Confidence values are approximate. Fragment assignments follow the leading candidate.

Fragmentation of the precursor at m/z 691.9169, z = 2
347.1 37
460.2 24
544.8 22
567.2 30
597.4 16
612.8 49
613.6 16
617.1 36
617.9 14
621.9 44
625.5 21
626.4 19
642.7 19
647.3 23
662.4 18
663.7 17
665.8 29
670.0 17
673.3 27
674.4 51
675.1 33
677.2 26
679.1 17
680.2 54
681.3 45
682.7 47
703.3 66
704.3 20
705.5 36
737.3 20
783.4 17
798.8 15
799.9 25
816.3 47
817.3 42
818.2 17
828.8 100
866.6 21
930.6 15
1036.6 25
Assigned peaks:
347.1,y3 +SIK
460.2,y4 +I
703.3,y7 +GSV
816.3,y8 +L
567.2,b6
680.2,b7 +L
737.3,b8 +G
1036.6,b11 +SVI
682.7,prec-H2O++
704.3,y7 isotope
Leading candidate: [Gln->pyro-Glu]-QIATGLLGSVISIK (probable)
Modifications: cyclisation to pyroglutamate on the N-terminus | Formula: C63H111N15O19 | Precursor mass error: +0.9 ppm | Bonds covered: 5 of 13 | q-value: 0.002 | Residues the ladder does not order: Q1-L6, S9-V10, S12-K14

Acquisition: The protein sample was treated with trypsin for digestion. These are CID spectra. Fragment tolerance: 0.5 m/z.